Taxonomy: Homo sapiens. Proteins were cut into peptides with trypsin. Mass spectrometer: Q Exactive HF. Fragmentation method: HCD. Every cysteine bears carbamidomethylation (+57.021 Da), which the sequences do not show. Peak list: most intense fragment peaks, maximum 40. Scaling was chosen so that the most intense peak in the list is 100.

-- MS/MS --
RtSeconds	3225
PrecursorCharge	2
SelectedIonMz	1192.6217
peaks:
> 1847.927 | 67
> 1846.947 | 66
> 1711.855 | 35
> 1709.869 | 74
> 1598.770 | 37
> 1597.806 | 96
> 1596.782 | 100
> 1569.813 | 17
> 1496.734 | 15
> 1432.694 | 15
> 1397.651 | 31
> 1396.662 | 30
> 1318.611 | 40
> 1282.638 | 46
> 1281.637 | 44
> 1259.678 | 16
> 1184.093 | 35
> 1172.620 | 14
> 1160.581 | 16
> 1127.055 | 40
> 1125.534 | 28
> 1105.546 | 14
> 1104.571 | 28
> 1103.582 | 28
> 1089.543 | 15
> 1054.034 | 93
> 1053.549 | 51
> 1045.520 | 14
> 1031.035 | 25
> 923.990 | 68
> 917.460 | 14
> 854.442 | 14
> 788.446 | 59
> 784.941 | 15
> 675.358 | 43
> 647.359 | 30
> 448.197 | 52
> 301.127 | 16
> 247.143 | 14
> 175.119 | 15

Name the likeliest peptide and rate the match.
KVFYHLTVDRPVIYDGSDFL (0.99)

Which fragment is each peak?
y10 = 1125.534 | y11 = 1281.637 | y12 = 1396.662 | y14 = 1596.782 | y15 = 1709.869 | y16 = 1846.947 | b5 = 675.358 | b6 = 788.446 | b9 = 1103.582 | b10 = 1259.678 | b13(2+) = 784.941 | b15(2+) = 923.990 | b19(2+) = 1127.055 | a5 = 647.359 | precursor-NH3(2+) = 1184.093 | int VF = 247.143 | int YH = 301.127 | int FYH = 448.197 | y11 M+1 = 1282.638

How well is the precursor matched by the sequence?
Expected m/z 1192.6179; deviation +3.2 ppm.

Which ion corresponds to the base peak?
The ion y14 accounts for m/z 1596.782: the last 14 residues (TVDRPVIYDGSDFL), charge 1+.

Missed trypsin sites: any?
The count is 1, after K1.

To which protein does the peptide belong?
FYVE and coiled-coil domain-containing protein 1 (FYCO1, Q9BQS8), residues 1459 to 1478.